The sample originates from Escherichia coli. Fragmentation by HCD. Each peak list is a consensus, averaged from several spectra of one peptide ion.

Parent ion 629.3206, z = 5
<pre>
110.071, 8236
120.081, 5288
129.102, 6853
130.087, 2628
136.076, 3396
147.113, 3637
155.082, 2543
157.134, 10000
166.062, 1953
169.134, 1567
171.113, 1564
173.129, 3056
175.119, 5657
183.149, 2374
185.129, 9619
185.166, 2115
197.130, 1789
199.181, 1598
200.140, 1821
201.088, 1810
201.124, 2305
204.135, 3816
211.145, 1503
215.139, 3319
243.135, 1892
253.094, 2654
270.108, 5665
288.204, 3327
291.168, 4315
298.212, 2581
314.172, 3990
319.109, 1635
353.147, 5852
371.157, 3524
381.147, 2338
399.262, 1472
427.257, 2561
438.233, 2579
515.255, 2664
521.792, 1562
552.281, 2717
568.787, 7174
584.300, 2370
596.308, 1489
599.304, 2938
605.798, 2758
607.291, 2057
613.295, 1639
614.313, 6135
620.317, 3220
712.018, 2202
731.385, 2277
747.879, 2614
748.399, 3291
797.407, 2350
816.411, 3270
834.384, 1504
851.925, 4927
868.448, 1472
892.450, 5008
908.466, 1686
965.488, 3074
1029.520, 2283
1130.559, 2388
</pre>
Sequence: ALLEPGDTVLGM[Oxidation]NLAHGGHLTHGSPVNFSGK
Confidence: 99%
Formula: C137H216N40O43S
Calculated mass: 3141.5666 Da
Matched intensity: 64%
Bond coverage: 19 of 30
Protein: Serine hydroxymethyltransferase (glyA, P0A825)
Protein positions: 108-138
Species: Escherichia coli
Order not shown by the fragments: A1-L2, P5-T8, V9-L10, G11-M12, G17-L20, G23-S24, P25-V26
Assignments: 157.134 is a2, 185.129 is b2, 110.071 is immonium H, 129.102 is y1-H2O, 270.108 is internal PGD, 120.081 is immonium F, 892.450 is y9, 851.925 is y17²⁺, 291.168 is y3, 204.135 is y2, 147.113 is y1, 371.157 is internal PGDT, 215.139 is internal LT, 748.399 is y7, 816.411 is y16²⁺, 965.488 is y19²⁺, 173.129 is internal TV-CO, 552.281 is y5, 515.255 is y10²⁺, 130.087 is y1-NH3, 747.879 is y15²⁺, 298.212 is b3, 438.233 is y4, 427.257 is b4, 155.082 is internal PG, 1130.559 is y11, 797.407 is b8, 201.124 is internal TV, 1029.520 is y10, 731.385 is y7-NH3, 712.018 is y21³⁺, 243.135 is internal LE, 197.130 is internal PV, 908.466 is y18²⁺, 319.109 is internal GM[Oxidation]N, 169.134 is internal PV-CO, 171.113 is internal LG, 399.262 is a4